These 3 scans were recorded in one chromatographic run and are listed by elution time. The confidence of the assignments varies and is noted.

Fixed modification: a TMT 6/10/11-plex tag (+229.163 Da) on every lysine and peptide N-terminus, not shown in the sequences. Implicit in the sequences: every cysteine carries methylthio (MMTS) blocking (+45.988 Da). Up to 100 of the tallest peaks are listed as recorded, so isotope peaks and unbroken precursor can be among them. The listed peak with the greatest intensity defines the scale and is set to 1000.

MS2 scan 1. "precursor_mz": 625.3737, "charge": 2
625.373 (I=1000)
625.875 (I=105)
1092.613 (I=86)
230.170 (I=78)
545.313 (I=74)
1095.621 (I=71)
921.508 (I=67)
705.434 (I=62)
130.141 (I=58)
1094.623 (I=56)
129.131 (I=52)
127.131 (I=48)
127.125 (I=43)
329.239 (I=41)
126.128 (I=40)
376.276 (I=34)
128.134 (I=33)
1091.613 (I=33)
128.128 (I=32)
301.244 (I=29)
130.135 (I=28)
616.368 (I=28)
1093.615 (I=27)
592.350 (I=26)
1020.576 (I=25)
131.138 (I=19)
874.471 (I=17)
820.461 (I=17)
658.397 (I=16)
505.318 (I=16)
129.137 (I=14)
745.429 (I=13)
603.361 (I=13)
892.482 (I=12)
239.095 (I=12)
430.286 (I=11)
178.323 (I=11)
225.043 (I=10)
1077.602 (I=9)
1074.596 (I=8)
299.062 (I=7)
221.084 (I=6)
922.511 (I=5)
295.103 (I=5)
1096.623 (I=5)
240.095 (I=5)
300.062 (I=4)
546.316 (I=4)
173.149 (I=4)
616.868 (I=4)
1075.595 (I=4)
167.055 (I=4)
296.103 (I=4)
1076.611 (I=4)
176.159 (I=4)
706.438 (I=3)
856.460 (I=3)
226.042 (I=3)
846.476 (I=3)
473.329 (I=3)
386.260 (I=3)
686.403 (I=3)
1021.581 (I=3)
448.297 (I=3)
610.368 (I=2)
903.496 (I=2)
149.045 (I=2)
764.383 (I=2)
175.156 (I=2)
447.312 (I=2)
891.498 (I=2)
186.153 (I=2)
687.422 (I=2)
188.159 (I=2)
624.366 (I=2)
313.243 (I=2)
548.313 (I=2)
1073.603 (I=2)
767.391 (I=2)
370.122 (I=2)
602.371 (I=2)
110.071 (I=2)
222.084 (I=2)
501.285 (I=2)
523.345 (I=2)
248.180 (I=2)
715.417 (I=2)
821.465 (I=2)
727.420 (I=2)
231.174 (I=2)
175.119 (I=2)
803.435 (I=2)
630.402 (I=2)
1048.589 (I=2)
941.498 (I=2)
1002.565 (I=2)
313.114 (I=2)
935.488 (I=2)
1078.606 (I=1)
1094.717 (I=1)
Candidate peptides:
1. VTDLSEK	90%
Identified fragments: 126.128: reporter ion; 127.125: reporter ion; 127.131: reporter ion; 128.128: reporter ion; 128.134: reporter ion; 129.131: reporter ion; 129.137: reporter ion; 130.135: reporter ion; 130.141: reporter ion; 131.138: reporter ion; 230.170: intact tag; 231.174: intact tag isotope; 301.244: a1; 329.239: b1; 376.276: y1; 430.286: b2; 505.318: y2; 545.313: b3; 546.316: b3 isotope; 592.350: y3; 616.368: parent-H2O(2+); 616.868: parent-H2O(2+) isotope; 625.373: parent(2+); 625.875: parent(2+) isotope; 630.402: a4; 658.397: b4; 687.422: y4-H2O; 705.434: y4; 706.438: y4 isotope; 727.420: b5-H2O; 745.429: b5; 803.435: y5-NH3; 820.461: y5; 821.465: y5 isotope; 846.476: a6; 856.460: b6-H2O; 874.471: b6; 903.496: y6-H2O; 921.508: y6; 922.511: y6 isotope

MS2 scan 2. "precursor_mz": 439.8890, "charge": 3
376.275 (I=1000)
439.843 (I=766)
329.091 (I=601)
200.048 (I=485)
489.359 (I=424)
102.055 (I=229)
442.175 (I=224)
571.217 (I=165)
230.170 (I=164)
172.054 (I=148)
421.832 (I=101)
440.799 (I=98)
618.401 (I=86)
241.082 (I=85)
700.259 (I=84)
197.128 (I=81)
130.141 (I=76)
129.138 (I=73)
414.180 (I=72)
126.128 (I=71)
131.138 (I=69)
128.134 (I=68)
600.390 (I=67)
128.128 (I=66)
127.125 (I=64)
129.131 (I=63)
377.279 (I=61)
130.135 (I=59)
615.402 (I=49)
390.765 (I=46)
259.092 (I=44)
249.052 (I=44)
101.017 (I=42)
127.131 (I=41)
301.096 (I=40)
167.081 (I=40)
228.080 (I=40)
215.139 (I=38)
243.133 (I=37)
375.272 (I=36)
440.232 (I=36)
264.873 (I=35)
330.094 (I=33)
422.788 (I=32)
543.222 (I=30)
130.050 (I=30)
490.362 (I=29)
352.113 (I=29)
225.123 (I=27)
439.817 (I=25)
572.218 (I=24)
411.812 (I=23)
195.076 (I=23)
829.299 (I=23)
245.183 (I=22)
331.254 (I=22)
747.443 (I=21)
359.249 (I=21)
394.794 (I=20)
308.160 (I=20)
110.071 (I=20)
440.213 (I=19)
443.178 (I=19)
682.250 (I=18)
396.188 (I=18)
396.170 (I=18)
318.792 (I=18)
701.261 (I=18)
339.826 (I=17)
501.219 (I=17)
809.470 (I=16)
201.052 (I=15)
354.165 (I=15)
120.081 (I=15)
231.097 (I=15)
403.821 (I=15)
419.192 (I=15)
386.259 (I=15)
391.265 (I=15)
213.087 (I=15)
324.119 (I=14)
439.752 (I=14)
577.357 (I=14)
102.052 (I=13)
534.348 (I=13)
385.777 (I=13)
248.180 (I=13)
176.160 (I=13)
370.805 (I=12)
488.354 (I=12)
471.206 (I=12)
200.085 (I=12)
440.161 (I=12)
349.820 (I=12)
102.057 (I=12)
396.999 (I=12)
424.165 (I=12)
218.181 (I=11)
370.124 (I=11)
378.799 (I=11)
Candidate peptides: unidentified

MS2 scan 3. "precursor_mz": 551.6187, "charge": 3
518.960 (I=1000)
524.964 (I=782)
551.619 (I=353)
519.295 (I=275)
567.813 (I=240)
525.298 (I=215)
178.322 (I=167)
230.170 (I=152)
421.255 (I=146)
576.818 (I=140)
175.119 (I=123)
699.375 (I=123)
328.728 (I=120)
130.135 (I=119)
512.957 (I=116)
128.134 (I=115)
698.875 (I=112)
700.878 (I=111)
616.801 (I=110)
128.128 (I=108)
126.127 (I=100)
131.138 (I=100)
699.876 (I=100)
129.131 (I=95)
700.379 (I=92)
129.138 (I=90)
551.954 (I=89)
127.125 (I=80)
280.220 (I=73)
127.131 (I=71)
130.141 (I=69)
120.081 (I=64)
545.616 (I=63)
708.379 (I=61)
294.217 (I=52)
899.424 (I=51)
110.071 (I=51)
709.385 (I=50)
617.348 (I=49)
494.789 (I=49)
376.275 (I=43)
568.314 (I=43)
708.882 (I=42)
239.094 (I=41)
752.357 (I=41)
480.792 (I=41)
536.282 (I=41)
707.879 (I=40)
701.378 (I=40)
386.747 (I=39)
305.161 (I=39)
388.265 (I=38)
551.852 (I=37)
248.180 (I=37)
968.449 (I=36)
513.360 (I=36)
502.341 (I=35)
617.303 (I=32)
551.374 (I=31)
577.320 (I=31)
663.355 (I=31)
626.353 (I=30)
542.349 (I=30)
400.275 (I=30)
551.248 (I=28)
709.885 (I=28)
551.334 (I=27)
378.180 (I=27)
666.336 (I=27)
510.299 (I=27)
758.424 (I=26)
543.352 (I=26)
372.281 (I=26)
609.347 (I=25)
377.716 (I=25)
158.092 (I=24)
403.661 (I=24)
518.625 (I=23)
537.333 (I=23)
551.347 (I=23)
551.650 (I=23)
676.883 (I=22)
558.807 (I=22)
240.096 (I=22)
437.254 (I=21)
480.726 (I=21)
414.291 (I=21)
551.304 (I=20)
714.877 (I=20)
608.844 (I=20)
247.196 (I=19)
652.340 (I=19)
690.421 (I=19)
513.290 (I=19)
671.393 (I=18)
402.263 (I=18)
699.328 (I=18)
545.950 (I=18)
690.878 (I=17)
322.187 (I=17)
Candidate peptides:
1. KS[Phospho]FSEDVFR	99%
Identified fragments: 120.081: imm. F; 126.127: reporter ion; 127.125: reporter ion; 127.131: reporter ion; 128.128: reporter ion; 128.134: reporter ion; 129.131: reporter ion; 129.138: reporter ion; 130.135: reporter ion; 130.141: reporter ion; 131.138: reporter ion; 158.092: y1-NH3; 175.119: y1; 230.170: intact tag; 294.217: b1(2+); 305.161: y2-NH3; 322.187: y2; 328.728: b2-H3PO4(2+); 377.716: b2(2+); 402.263: b3-H3PO4(2+); 421.255: y3; 510.299: b5-H3PO4(2+); 518.960: parent-H3PO4(3+); 519.295: parent-H3PO4(3+) isotope; 536.282: y4; 545.616: parent-H2O(3+); 545.950: parent-H2O(3+) isotope; 551.619: parent(3+); 551.954: parent(3+) isotope; 567.813: b6-H3PO4(2+); 568.314: b6-H3PO4(2+) isotope; 616.801: b6(2+); 617.303: b6(2+) isotope; 617.348: b7-H3PO4(2+); 666.336: b7(2+); 690.878: b8-H3PO4(2+); 752.357: y6; 899.424: y7; 968.449: y8-H3PO4

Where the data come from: Sample origin: Mus musculus. The sample: strain: C57BL/6J; material: quadriceps muscle; extract: TiO2 phosphopeptide enrichment (acetyl-lysine flow-through); sex: female; mixed groups: young, aged, aged + Corylin, pooled reference. Proteins were digested with trypsin. Source instrument: Orbitrap Fusion Lumos.